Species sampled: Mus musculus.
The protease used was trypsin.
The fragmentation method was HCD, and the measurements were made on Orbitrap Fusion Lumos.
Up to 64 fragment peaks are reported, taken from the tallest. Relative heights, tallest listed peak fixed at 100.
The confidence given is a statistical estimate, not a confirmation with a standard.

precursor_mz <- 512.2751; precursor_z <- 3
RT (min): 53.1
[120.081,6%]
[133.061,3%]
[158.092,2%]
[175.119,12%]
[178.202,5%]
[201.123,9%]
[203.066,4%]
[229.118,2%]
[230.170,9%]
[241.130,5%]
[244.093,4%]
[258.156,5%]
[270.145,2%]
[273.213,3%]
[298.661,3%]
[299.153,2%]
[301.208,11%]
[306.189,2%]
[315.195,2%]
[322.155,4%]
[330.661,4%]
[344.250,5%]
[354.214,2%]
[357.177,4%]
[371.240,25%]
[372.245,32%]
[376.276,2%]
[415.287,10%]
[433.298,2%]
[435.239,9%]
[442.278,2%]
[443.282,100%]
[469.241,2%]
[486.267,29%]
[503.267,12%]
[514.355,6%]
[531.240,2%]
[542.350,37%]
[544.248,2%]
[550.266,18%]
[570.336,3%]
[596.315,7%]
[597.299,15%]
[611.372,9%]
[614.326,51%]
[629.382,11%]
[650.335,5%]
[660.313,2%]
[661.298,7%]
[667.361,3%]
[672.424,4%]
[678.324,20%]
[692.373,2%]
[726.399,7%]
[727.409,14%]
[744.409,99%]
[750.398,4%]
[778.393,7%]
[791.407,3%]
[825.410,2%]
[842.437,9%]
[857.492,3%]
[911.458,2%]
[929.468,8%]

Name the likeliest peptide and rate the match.
(+229.16)-AAAVSDIQDLM(+15.99)R (confident)

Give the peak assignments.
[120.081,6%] [?]
[133.061,3%] [?]
[158.092,2%] [y1-NH3]
[175.119,12%] [y1]
[178.202,5%] [?]
[201.123,9%] [DI-CO internal]
[203.066,4%] [SD internal]
[229.118,2%] [DI internal]
[230.170,9%] [tag ion]
[241.130,5%] [?]
[244.093,4%] [QD internal]
[258.156,5%] [y2-CH4SO]
[270.145,2%] [?]
[273.213,3%] [a1]
[298.661,3%] [?]
[299.153,2%] [?]
[301.208,11%] [b1]
[306.189,2%] [?]
[315.195,2%] [?]
[322.155,4%] [y2]
[330.661,4%] [y5-H2O^2]
[344.250,5%] [a2]
[354.214,2%] [?]
[357.177,4%] [DIQ internal]
[371.240,25%] [y3-CH4SO]
[372.245,32%] [b2]
[376.276,2%] [?]
[415.287,10%] [a3]
[433.298,2%] [?]
[435.239,9%] [y3]
[442.278,2%] [?]
[443.282,100%] [b3]
[469.241,2%] [?]
[486.267,29%] [y4-CH4SO]
[503.267,12%] [?]
[514.355,6%] [a4]
[531.240,2%] [?]
[542.350,37%] [b4]
[544.248,2%] [?]
[550.266,18%] [y4]
[570.336,3%] [?]
[596.315,7%] [?]
[597.299,15%] [?]
[611.372,9%] [b5-H2O]
[614.326,51%] [y5-CH4SO]
[629.382,11%] [b5]
[650.335,5%] [?]
[660.313,2%] [y5-H2O]
[661.298,7%] [y5-NH3]
[667.361,3%] [?]
[672.424,4%] [?]
[678.324,20%] [y5]
[692.373,2%] [?]
[726.399,7%] [b6-H2O]
[727.409,14%] [y6-CH4SO]
[744.409,99%] [b6]
[750.398,4%] [?]
[778.393,7%] [?]
[791.407,3%] [y6]
[825.410,2%] [?]
[842.437,9%] [y7-CH4SO]
[857.492,3%] [b7]
[911.458,2%] [?]
[929.468,8%] [y8-CH4SO]

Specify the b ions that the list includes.
b1, b2, b3, b4, b5, b6 and b7.

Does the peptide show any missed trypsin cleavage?
The peptide contains none.

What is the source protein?
26S proteasome non-ATPase regulatory subunit 9 (Psmd9, Q9CR00), residues 17 to 28.

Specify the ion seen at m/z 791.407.
m/z 791.407 is identified as y6, representing the last 6 residues (IQDLMR), charge 1+.